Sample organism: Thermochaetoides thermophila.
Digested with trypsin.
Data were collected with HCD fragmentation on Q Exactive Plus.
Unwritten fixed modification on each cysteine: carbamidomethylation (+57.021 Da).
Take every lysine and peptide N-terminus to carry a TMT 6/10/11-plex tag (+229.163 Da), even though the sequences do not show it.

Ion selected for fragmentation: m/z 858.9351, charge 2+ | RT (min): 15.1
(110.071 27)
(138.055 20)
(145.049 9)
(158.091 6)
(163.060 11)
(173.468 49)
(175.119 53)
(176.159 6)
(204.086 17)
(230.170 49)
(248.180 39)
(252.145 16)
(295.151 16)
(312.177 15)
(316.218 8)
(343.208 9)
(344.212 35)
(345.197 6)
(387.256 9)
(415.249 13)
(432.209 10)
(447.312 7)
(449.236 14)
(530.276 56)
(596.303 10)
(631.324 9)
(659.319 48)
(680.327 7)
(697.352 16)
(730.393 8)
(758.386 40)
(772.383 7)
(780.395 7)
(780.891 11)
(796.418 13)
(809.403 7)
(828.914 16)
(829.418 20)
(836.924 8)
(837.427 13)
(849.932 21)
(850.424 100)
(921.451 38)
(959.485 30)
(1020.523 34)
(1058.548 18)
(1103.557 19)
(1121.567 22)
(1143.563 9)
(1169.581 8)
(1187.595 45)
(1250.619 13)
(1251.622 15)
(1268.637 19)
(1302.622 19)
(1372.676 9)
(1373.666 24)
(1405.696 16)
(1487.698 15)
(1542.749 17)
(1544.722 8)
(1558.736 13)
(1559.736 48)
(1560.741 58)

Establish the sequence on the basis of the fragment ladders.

The neutral mass calculated from the precursor m/z 858.9351 and charge 2+ is 1715.856 Da.

y series, read from the C-terminus, beginning at water plus a proton (19.018):
y1 175.119: +156.101 = R
y2 312.177: +137.058 = H
y3 449.236: +137.059 = H
y4 596.303: +147.067 = F
y5 697.352: +101.049 = T
y6 796.418: +99.066 = V
y7 959.485: +163.067 = Y
y8 1058.548: +99.063 = V
y9 1187.595: +129.047 = E
y10 1302.622: +115.027 = maybe D
y11 1373.666: +71.044 = A
Gap from the last y ion to MH+: 343.20 = N with the terminal +229.16

b ions: N-terminus first, starting mass one proton (1.007):
b1 344.212: +343.205 = N with the terminal +229.16
b2 415.249: +71.037 = A
b3 530.276: +115.027 = maybe D
b4 659.319: +129.043 = E
b5 758.386: +99.067 = V
b6 921.451: +163.065 = Y
b7 1020.523: +99.072 = V
b8 1121.567: +101.044 = T
b9 1268.637: +147.070 = F
b10 1405.696: +137.059 = H
b11 1542.749: +137.053 = H
End of the b ladder to MH+ - H2O: 156.10 = R

Partial sequence: NA(115.027 Da)EVYVTFHHR.

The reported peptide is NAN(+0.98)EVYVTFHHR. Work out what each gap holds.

The gap of 115.027 is N(+0.98), calculated 115.027.
Whole peptide: calculated 1715.858 Da, measured 1715.856.

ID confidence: 0.99
Identified fragments:
175.119	y1 +R
312.177	y2 +H
449.236	y3 +H
596.303	y4 +F
697.352	y5 +T
796.418	y6 +V
959.485	y7 +Y
1058.548	y8 +V
1187.595	y9 +E
1302.622	y10 +N(+0.98)
1373.666	y11 +A
344.212	b1 +N
415.249	b2 +A
530.276	b3 +N(+0.98)
659.319	b4 +E
758.386	b5 +V
921.451	b6 +Y
1020.523	b7 +V
1121.567	b8 +T
1268.637	b9 +F
1405.696	b10 +H
1542.749	b11 +H
158.091	y1-NH3
295.151	y2-NH3
432.209	y3-NH3
680.327	y5-NH3
1169.581	y9-H2O
1103.557	b8-H2O
1250.619	b9-H2O
316.218	a1
387.256	a2
631.324	a4
730.393	a5
849.932	precursor-H2O(2+)
850.424	precursor-NH3(2+)
110.071	imm H
230.170	intact tag
1251.622	b9-H2O iso1